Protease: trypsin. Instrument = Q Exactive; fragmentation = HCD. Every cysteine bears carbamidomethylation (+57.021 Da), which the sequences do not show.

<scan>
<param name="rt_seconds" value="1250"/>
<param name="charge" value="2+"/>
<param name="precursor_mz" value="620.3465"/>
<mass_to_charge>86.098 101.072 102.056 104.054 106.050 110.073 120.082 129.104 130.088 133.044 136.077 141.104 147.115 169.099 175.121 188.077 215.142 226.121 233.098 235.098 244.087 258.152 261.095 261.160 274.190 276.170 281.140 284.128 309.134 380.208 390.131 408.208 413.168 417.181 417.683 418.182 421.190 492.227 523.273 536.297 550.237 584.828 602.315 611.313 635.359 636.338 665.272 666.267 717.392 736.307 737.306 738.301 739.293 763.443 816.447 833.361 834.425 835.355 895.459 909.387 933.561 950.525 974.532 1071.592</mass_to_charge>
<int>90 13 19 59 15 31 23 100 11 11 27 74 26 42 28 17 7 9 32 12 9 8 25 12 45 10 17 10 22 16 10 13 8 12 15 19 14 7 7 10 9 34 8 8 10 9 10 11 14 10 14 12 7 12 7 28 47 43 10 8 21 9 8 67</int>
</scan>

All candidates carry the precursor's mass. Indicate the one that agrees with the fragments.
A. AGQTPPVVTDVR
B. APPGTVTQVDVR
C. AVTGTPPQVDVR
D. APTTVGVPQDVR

Answer: B

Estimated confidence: 99%
Fragment assignments:
m/z 101.072: imm(Q)
m/z 141.104: a2+
m/z 169.099: b2+
m/z 175.121: y1+
m/z 274.190: y2+
m/z 536.297: y10++
m/z 584.828: y11++
m/z 717.392: y6+
m/z 816.447: y7+
m/z 834.425: b9-NH3+
m/z 974.532: y9+
m/z 1071.592: y10+